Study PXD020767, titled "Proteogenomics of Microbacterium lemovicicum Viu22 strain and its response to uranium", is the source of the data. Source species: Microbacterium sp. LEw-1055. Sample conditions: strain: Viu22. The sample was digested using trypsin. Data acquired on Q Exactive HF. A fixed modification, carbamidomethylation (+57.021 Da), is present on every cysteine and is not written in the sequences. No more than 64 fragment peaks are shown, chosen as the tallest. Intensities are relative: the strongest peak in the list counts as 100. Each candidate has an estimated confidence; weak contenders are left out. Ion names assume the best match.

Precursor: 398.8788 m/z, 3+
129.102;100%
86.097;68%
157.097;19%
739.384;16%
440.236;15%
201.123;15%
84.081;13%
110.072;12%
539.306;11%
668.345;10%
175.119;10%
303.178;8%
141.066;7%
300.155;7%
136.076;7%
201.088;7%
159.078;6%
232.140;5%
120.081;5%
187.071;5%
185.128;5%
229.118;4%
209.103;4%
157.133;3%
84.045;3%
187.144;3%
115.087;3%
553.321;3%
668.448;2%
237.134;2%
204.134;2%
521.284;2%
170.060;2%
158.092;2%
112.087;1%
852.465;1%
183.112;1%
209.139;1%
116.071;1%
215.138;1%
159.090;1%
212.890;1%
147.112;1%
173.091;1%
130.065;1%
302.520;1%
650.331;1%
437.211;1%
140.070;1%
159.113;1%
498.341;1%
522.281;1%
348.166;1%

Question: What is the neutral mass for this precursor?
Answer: In daltons, 1193.615, from (m/z − 1.00728) × 3.

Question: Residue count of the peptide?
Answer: Peptide length = 12 residues.

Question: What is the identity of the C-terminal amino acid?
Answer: Arginine (R)

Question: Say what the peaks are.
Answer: y1 175.119 | y2 232.140 | y3 303.178 | y4 440.236 | y5 539.306 | y6 668.345 | y7 739.384 | y8 852.465 | b2 157.097 | y1-NH3 158.092 | y5-NH3 522.281 | y6-H2O 650.331 | a2 129.102 | IA-CO internal 157.133 | AD-CO internal 159.078 | AE-CO internal 173.091 | IA internal 185.128 | AD internal 187.071 | AE internal 201.088 | DI-CO internal 201.123 | HA internal 209.103 | VH-CO internal 209.139 | DI internal 229.118 | VH internal 237.134 | ADI internal 300.155 | AEVH internal 437.211 | imm. E-H2O 84.045 | imm. L/I 86.097 | imm. H 110.072 | imm. R-NH3 112.087

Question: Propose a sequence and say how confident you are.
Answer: {"GVADIAEVHAGR": "confident"}

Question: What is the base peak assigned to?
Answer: The annotation at m/z 129.102 is a2, which stands for the first 2 residues (GV), charge 1+, minus CO.